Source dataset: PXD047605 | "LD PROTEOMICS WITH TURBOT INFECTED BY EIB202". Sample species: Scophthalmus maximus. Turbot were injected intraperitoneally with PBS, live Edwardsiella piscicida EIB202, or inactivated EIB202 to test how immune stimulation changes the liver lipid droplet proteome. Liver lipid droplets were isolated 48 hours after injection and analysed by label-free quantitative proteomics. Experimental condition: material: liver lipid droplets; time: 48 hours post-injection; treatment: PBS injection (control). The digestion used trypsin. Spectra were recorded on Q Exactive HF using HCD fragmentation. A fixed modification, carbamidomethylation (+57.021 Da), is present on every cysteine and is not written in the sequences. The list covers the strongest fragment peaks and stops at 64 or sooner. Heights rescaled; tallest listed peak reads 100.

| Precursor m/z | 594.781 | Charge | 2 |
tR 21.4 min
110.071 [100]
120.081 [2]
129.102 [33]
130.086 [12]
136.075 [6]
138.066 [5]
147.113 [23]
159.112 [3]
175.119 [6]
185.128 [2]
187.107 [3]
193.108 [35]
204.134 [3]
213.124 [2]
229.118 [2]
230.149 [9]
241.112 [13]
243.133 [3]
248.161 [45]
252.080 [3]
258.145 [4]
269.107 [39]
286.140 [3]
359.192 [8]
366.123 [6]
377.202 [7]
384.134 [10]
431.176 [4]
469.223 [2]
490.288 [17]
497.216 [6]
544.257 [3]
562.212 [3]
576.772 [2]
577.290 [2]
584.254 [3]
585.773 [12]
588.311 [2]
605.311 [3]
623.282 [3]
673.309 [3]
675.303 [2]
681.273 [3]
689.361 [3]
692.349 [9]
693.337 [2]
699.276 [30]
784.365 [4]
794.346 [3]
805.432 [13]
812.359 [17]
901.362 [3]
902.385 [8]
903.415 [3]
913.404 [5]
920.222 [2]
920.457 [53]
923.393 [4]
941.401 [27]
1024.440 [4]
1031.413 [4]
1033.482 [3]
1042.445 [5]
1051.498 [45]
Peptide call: HMDLSDLETK (high, 99%)
Formula: C49H81N13O19S; Calculated mass: 1187.5492 Da; Backbone bonds with an ion: 9 of 9; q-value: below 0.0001; Observed mass: 1187.547 Da; Order not shown by the fragments: none
Annotation:
y1: 147.11
y2: 248.16
y3: 377.20
y4: 490.29
y5: 605.31
y6: 692.35
y7: 805.43
y8: 920.46
y9: 1051.50
b2: 269.11
b3: 384.13
b4: 497.22
b5: 584.25
b6: 699.28
b7: 812.36
b8: 941.40
b9: 1042.45
y1-18: 129.10
y1-17: 130.09
y2-18: 230.15
y3-18: 359.19
y9-18: 1033.48
b3-18: 366.12
b6-18: 681.27
b7-18: 794.35
b8-18: 923.39
b9-18: 1024.44
a2: 241.11
a4: 469.22
a7: 784.37
a8: 913.40
parent-18^2+: 585.77
DL internal: 229.12
LE internal: 243.13
DLSD internal: 431.18
Imm-H: 110.07